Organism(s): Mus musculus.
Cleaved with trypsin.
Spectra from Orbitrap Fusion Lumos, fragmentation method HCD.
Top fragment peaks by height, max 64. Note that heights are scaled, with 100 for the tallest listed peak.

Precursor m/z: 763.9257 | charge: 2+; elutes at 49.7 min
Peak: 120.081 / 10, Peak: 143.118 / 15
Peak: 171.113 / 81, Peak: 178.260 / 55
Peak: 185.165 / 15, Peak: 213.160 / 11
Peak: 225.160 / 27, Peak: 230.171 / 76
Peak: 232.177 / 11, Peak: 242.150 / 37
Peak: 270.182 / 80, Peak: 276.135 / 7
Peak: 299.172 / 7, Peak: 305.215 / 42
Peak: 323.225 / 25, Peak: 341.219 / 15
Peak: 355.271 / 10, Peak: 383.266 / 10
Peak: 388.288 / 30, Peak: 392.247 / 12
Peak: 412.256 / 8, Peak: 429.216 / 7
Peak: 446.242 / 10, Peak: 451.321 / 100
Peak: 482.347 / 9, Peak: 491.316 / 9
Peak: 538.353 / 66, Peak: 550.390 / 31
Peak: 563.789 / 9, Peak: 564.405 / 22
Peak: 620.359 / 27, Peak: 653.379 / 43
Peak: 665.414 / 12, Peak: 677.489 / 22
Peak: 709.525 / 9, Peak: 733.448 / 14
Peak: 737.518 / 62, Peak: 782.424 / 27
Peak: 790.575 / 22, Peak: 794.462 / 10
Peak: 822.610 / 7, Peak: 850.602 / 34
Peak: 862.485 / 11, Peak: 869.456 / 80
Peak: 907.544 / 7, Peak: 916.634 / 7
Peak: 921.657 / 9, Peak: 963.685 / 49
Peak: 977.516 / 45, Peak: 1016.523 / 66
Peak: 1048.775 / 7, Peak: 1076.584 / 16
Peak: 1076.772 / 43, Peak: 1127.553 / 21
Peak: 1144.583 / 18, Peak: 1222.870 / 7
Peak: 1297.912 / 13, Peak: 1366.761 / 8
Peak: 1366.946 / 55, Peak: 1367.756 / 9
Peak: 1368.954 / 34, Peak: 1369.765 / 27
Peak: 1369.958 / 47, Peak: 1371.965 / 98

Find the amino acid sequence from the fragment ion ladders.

The precursor's neutral mass is 1525.837 Da, given m/z 763.9257 and charge 2+.

y series, read from the C-terminus, starting from water plus a proton (19.018):
y1 451.321: +432.303 = K(+304.21)
y2 538.353: +87.032 = S
y3 653.379: +115.026 = D
y4 782.424: +129.045 = E
y5 869.456: +87.032 = S
y6 1016.523: +147.067 = F
y7 1144.583: +128.060 = Q
Last y -> MH+ (whole peptide): 382.26 = a gap (residues unknown)

Reading the b ions from the N-terminus, with a proton (1.007) as the start:
b2 171.113: +170.106 = a gap that fits A + V, or G + L/I (order open)
b3 270.182: +99.069 = V
b4 383.266: +113.084 = L/I

Reading, N- to C-terminus: <gap 170.106>VLQFSEDSK[+304.2071] (unresolved stretches are given as masses). Each L may be isoleucine.

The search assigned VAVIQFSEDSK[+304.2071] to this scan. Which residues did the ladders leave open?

170.106: VA, 170.106 by calculation
The peptide's calculated mass is 1525.831 Da.

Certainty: confident
Assigned peaks:
  120.081 Imm-F
  143.118 a(2)
  171.113 b(2)
  270.182 b(3)
  305.215 whole tag
  341.219 int VIQ
  355.271 a(4)
  383.266 b(4)
  412.256 int AVIQ
  451.321 y(1)
  538.353 y(2)
  563.789 y(7)-H2O(2+)
  653.379 y(3)
  782.424 y(4)
  869.456 y(5)
  1016.523 y(6)
  1127.553 y(7)-NH3
  1144.583 y(7)